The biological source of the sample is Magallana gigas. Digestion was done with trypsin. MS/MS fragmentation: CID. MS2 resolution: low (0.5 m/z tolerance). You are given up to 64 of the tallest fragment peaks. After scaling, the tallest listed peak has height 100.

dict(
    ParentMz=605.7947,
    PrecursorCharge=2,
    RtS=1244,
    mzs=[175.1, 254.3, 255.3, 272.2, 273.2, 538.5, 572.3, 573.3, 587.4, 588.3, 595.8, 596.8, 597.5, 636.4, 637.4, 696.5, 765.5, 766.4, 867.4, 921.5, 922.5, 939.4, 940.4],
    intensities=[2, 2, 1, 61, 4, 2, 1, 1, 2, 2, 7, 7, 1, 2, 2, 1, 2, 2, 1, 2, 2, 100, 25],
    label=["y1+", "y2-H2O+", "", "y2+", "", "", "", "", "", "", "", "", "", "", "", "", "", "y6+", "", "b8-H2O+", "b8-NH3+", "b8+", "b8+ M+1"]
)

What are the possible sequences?
[Acetyl]-STLTNHQDPR
Confidence: confident, 99%
Competing matches: -

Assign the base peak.
m/z 939.4 is labelled b8+, which refers to the first 8 residues (STLTNHQD), charge 1+.

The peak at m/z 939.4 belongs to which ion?
Identity of m/z 939.4: b8+ - the first 8 residues (STLTNHQD), charge 1+.

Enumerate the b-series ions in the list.
b8.